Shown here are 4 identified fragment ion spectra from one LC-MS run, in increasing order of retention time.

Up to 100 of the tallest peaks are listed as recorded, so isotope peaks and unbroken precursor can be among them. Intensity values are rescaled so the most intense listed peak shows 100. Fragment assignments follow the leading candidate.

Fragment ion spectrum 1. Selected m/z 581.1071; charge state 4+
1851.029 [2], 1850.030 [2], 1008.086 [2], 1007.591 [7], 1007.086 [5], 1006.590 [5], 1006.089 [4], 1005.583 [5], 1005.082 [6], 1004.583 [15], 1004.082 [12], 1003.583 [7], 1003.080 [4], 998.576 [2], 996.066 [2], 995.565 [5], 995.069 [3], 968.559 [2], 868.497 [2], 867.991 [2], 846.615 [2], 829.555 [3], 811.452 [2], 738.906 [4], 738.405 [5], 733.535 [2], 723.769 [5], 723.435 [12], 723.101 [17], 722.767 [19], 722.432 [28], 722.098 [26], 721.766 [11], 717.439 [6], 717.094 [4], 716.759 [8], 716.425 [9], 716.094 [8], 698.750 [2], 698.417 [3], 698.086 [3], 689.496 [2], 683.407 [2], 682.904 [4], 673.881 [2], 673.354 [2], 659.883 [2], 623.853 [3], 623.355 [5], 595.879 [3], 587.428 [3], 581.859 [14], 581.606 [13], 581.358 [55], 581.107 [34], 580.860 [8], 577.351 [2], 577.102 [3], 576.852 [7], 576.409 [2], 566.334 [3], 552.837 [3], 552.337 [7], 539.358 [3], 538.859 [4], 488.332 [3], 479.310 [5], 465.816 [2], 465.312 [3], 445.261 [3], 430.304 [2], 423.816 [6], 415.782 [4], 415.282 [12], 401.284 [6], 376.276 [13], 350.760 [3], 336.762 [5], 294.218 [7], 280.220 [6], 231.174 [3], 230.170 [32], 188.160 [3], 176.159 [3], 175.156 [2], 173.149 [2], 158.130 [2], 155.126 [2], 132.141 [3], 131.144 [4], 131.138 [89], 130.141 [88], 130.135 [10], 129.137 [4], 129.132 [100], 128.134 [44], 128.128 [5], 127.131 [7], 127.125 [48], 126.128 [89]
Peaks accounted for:
* 376.276 = y1 +K[+229.1629]
* 733.535 = y2 +K[+229.1629]
* 846.615 = y3 +L
* 423.816 = y3++
* 488.332 = y4++ +E
* 538.859 = y5++ +T
* 595.879 = y6++ +N
* 682.904 = y7++ +C[+71.0371]
* 811.452 = y9++ +EQ
* 867.991 = y10++ +L
* 587.428 = b1 +[+229.1629]-K[+229.1629]
* 294.218 = b1++
* 350.760 = b2++ +L
* 829.555 = b3 +E
* 415.282 = b3++
* 479.310 = b4++ +Q
* 566.334 = b5++ +C[+71.0371]
* 623.355 = b6++ +N
* 673.881 = b7++ +T
* 738.405 = b8++ +E
* 576.852 = p-NH3++++
* 581.107 = p++++
* 230.170 = whole tag
* 126.128 = tag reporter
* 127.125 = tag reporter
* 127.131 = tag reporter
* 128.128 = tag reporter
* 128.134 = tag reporter
* 129.132 = tag reporter
* 129.137 = tag reporter
* 130.135 = tag reporter
* 130.141 = tag reporter
* 131.138 = tag reporter
* 131.144 = tag reporter
* 132.141 = tag reporter isotope
* 231.174 = whole tag isotope
* 415.782 = b3++ isotope
* 539.358 = y5++ isotope
* 577.102 = p-NH3++++ isotope
* 577.351 = p-NH3++++ 2nd isotope
* 581.358 = p++++ isotope
* 581.606 = p++++ 2nd isotope
* 581.859 = p++++ 3rd isotope
* 623.853 = b6++ isotope
* 683.407 = y7++ isotope
* 738.906 = b8++ isotope
* 868.497 = y10++ isotope
Interpretation: [+229.1629]-K[+229.1629]LEQC[+71.0371]NTELK[+229.1629]K[+229.1629] - fairly confident, 90%

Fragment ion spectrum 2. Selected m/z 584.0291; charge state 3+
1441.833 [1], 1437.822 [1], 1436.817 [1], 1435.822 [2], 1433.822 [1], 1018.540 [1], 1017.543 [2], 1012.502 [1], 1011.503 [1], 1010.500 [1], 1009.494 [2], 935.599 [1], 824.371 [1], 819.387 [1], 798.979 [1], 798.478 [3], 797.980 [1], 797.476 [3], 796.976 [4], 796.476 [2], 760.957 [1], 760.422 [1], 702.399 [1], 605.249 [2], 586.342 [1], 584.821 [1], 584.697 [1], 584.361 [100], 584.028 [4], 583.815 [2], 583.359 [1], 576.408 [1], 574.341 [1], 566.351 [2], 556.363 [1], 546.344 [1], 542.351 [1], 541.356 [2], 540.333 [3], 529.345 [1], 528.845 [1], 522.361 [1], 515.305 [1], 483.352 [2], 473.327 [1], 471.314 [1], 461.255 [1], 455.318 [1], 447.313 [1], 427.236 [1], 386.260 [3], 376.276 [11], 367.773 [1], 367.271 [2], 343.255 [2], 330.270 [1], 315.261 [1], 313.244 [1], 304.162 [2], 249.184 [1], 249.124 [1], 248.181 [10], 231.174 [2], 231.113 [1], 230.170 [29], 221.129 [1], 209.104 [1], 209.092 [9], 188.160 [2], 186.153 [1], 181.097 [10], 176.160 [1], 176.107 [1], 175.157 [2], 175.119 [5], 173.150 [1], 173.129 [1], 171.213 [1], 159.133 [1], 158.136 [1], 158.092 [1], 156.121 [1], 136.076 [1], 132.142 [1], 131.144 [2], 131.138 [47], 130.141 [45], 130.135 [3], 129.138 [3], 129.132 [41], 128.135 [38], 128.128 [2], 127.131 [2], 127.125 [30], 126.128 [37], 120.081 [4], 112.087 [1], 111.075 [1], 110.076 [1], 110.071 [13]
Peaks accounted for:
* 376.276 = y1 +K(tmt)
* 367.271 = y2++ +K(tmt)
* 935.599 = y4 +SD
* 461.255 = b3 +(tmt)-GSS
* 574.341 = b4 +I
* 702.399 = b5 +Q
* 1017.543 = b8 +LSD
* 546.344 = a4
* 584.028 = p+++
* 230.170 = whole tag
* 126.128 = tag reporter
* 127.125 = tag reporter
* 127.131 = tag reporter
* 128.128 = tag reporter
* 128.135 = tag reporter
* 129.132 = tag reporter
* 129.138 = tag reporter
* 130.135 = tag reporter
* 130.141 = tag reporter
* 131.138 = tag reporter
* 131.144 = tag reporter
* 132.142 = tag reporter isotope
* 231.174 = whole tag isotope
* 367.773 = y2++ isotope
* 1018.540 = b8 isotope
Interpretation: (tmt)-GSSIQLSDK(tmt)K(tmt) - fairly confident, 90%

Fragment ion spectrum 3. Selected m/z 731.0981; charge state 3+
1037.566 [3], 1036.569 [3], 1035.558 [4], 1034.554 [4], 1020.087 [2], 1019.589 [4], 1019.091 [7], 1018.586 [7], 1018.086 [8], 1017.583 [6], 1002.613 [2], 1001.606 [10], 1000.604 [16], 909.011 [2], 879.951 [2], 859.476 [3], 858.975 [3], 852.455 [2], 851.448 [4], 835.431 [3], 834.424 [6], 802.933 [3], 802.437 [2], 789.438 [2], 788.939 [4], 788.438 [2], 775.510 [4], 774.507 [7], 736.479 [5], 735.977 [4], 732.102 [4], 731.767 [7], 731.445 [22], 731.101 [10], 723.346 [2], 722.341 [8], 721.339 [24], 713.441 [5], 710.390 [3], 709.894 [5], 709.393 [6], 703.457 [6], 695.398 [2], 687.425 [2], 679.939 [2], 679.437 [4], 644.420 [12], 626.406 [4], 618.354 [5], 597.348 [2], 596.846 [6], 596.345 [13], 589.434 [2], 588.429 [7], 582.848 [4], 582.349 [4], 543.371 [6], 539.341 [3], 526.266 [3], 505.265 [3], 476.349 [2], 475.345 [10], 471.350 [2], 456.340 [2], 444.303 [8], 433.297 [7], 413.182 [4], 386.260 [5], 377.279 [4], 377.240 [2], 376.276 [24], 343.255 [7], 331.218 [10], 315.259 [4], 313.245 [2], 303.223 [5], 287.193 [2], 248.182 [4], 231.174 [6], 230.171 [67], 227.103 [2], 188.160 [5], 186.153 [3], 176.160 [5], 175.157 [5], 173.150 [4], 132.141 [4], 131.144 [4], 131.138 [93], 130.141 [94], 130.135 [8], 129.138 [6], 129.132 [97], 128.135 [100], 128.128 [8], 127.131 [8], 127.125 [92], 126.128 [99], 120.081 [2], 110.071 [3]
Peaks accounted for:
* 376.276 = y1 +K[+229.1629]
* 475.345 = y2 +V
* 588.429 = y3 +L
* 774.507 = y4 +W
* 1000.604 = y6 +PE
* 679.437 = y7++ +K[+229.1629]
* 735.977 = y8++ +I
* 331.218 = b1 +[+229.1629]-T
* 505.265 = b2 +C[+71.0371]
* 721.339 = b4 +TD
* 834.424 = b5 +I
* 596.345 = b6++ +K[+229.1629]
* 709.393 = b8++ +PE
* 802.437 = b9++ +W
* 858.975 = b10++ +L
* 303.223 = a1
* 731.101 = p+++
* 413.182 = internal PEW
* 526.266 = internal PEWL
* 687.425 = internal TDIK[+229.1629]
* 230.171 = whole tag
* 126.128 = tag reporter
* 127.125 = tag reporter
* 127.131 = tag reporter
* 128.128 = tag reporter
* 128.135 = tag reporter
* 129.132 = tag reporter
* 129.138 = tag reporter
* 130.135 = tag reporter
* 130.141 = tag reporter
* 131.138 = tag reporter
* 131.144 = tag reporter
* 132.141 = tag reporter isotope
* 231.174 = whole tag isotope
* 377.279 = y1 isotope
* 476.349 = y2 isotope
* 589.434 = y3 isotope
* 596.846 = b6++ isotope
* 597.348 = b6++ 2nd isotope
* 679.939 = y7++ isotope
* 709.894 = b8++ isotope
* 710.390 = b8++ 2nd isotope
* 722.341 = b4 isotope
* 723.346 = b4 2nd isotope
* 736.479 = y8++ isotope
* 775.510 = y4 isotope
* 802.933 = b9++ isotope
* 835.431 = b5 isotope
* 859.476 = b10++ isotope
* 1001.606 = y6 isotope
* 1002.613 = y6 2nd isotope
Interpretation: [+229.1629]-TC[+71.0371]TDIK[+229.1629]PEWLVK[+229.1629] - fairly confident, 90%

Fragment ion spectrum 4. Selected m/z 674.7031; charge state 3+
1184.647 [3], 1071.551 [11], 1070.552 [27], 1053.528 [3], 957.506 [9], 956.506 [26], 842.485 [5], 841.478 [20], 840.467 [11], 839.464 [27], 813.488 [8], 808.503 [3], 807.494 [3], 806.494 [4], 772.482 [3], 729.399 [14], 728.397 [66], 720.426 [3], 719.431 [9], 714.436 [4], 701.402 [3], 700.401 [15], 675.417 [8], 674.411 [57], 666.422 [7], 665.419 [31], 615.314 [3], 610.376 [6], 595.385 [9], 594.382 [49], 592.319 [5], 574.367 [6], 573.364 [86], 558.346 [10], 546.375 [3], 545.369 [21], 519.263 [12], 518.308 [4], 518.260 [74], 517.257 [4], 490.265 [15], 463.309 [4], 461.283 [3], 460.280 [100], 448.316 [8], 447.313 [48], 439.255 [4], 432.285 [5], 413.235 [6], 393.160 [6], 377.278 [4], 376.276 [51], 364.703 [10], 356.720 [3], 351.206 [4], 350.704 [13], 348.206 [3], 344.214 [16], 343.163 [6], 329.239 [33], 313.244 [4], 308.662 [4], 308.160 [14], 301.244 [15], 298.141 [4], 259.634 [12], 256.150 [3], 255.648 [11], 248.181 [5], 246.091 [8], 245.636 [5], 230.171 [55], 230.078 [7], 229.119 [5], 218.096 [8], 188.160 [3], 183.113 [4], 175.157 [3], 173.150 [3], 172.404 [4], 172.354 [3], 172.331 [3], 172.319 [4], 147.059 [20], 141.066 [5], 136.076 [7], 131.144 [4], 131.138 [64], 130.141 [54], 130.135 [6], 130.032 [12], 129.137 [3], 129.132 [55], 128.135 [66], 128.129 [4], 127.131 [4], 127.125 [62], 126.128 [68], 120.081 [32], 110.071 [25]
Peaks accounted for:
* 376.276 = y1 +K[+229.1629]
* 447.313 = y2 +A
* 594.382 = y3 +F
* 665.419 = y4 +A
* 839.464 = y5 +C[+71.0371]
* 344.214 = b1 +[+229.1629]-N
* 518.260 = b2 +C[+71.0371]
* 615.314 = b3 +P
* 728.397 = b4 +L
* 841.478 = b5 +I
* 956.506 = b6 +D
* 1070.552 = b7 +N
* 1053.528 = b7-NH3
* 490.265 = a2
* 700.401 = a4
* 813.488 = a5
* 218.096 = internal C[+71.0371]A-CO
* 229.119 = internal ID
* 230.078 = internal DN
* 246.091 = internal C[+71.0371]A
* 343.163 = internal IDN
* 393.160 = internal C[+71.0371]AF
* 439.255 = internal PLID
* 120.081 = imm. F
* 230.171 = whole tag
* 126.128 = tag reporter
* 127.125 = tag reporter
* 127.131 = tag reporter
* 128.129 = tag reporter
* 128.135 = tag reporter
* 129.132 = tag reporter
* 129.137 = tag reporter
* 130.135 = tag reporter
* 130.141 = tag reporter
* 131.138 = tag reporter
* 131.144 = tag reporter
* 377.278 = y1 isotope
* 448.316 = y2 isotope
* 519.263 = b2 isotope
* 595.385 = y3 isotope
* 666.422 = y4 isotope
* 701.402 = a4 isotope
* 729.399 = b4 isotope
* 840.467 = y5 isotope
* 842.485 = b5 isotope
* 957.506 = b6 isotope
* 1071.551 = b7 isotope
Interpretation: [+229.1629]-NC[+71.0371]PLIDNIC[+71.0371]AFAK[+229.1629] - fairly confident, 90%

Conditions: The sample material stems from Homo sapiens. The study asks how homozygous knockout of HBB in the human erythroid progenitor cell line HUDEP2 leads to up-regulation of HBG1/2 (fetal globin). Wild-type and HBB-knockout cells (three biological replicates each) were compared by ATAC-seq, RNA-seq, TMT-labelled proteomics and TiO2-enriched phosphoproteomics. Enzymatic digestion was performed using trypsin. Instrument used: LTQ Orbitrap. Fragmentation used: HCD.